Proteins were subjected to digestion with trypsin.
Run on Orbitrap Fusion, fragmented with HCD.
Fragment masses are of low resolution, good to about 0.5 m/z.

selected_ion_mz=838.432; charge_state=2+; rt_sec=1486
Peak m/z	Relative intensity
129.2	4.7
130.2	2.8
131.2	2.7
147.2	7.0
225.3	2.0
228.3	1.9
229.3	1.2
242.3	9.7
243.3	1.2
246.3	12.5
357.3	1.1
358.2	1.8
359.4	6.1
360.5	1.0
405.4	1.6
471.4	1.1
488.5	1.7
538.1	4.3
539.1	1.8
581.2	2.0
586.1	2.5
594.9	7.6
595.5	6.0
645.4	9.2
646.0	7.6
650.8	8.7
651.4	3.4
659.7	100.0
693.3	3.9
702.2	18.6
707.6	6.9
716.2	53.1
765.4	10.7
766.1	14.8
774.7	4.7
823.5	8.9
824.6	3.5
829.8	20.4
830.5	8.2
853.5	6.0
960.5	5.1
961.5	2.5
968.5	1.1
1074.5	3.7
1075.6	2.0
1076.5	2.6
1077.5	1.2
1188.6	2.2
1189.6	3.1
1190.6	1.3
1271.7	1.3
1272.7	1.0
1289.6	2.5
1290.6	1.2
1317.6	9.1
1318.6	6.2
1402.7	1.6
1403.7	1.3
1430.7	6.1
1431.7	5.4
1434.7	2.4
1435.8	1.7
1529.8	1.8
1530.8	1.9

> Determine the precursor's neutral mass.
1674.849 Da, the result of (m/z minus 1.00728) times 2.

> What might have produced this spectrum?
LQYFRDHNNEIVK
Match confidence: 99%

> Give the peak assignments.
  147.2 y1
  246.3 y2
  359.4 y3
  853.5 y7
  1434.7 y11
  242.3 b2
  823.5 b6
  960.5 b7
  1074.5 b8
  1188.6 b9
  594.9 b9(2+)
  1317.6 b10
  659.7 b10(2+)
  1430.7 b11
  1529.8 b12
  765.4 b12(2+)
  129.2 y1-H2O
  225.3 b2-NH3
  1289.6 a10
  716.2 b11(2+) or y6
  360.5 y3 iso1
  824.6 b6 iso1
  961.5 b7 iso1
  1075.6 b8 iso1
  1318.6 b10 iso1
  1431.7 b11 iso1
  1435.8 y11 iso1
  1530.8 b12 iso1

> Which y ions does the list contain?
y1, y2, y3, y7 and y11.

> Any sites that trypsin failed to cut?
Uncut after R5; total 1.

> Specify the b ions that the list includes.
b2, b6, b7, b8, b9, b10, b11 and b12.